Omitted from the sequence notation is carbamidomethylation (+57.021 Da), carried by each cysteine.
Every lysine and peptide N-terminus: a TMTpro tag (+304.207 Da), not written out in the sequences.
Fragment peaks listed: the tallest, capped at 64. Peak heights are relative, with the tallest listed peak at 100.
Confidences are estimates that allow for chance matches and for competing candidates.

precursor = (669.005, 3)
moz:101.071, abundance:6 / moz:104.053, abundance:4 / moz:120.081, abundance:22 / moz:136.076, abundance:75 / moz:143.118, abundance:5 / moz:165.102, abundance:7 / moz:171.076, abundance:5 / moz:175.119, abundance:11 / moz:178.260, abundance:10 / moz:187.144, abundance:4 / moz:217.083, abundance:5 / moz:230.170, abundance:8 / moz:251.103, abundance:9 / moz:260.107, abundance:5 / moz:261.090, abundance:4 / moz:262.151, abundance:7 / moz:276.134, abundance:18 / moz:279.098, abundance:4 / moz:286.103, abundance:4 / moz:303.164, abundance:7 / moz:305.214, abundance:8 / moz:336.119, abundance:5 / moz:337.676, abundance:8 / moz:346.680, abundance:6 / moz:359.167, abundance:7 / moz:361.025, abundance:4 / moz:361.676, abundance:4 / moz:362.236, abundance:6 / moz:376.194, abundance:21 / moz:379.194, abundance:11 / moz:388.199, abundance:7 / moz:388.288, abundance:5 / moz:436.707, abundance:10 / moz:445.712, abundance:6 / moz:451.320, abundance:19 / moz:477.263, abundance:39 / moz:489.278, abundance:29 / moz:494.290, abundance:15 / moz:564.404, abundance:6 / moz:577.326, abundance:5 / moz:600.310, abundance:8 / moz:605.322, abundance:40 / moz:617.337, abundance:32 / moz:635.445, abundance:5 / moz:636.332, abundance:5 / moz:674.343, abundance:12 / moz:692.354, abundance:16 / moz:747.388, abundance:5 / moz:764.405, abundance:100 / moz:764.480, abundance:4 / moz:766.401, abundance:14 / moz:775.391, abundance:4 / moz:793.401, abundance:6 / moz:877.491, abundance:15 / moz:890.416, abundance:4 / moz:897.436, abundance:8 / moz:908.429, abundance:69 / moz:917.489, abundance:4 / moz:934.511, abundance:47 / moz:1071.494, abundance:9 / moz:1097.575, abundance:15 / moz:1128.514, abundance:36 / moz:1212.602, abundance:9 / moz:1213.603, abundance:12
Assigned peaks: Imm-Q at 101.071, Imm-F at 120.081, Imm-Y at 136.076, y1 at 175.119, int. TD at 217.083, int. DY-CO at 251.103, y2 at 262.151, int. FQ at 276.134, int. DY at 279.098, intact tag at 305.214, int. DYG at 336.119, y3-NH3 at 359.167, b1 at 362.236, y3 at 376.194, b2 at 477.263, y4 at 489.278, a3 at 577.326, y5-NH3 at 600.310, b3 at 605.322, y5 at 617.337, b4-H2O at 674.343, b4 at 692.354, y6 at 764.405, b5-H2O at 775.391, b5 at 793.401, y7 at 877.491, b6-H2O at 890.416, b6 at 908.429, y8-NH3 at 917.489, y8 at 934.511, b7 at 1071.494, y9 at 1097.575, b8 at 1128.514, y10 at 1212.602, y10 M+1 at 1213.603
Proposed peptides:
1) GDQSTDYGIFQINSR (confidence 99%)
Modified residues: only the fixed ones | Calculated monoisotopic mass: 2003.9873 Da | Intensity explained: 78% | Bonds covered: 14 of 14 | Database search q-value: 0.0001 | Protein match: Lysozyme C-2 (Lyz2, P08905) | Residues: 66-80 | Species: Mus musculus | Neutral mass: 2003.993 Da

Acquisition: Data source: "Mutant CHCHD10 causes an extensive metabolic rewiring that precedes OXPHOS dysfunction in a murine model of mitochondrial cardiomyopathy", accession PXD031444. The sample derives from Mus musculus. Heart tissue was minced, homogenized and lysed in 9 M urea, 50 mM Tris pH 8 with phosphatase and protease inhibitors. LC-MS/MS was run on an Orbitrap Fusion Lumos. The sample: material: heart. Protease used: trypsin. Spectra from Orbitrap Fusion Lumos, fragmentation method HCD.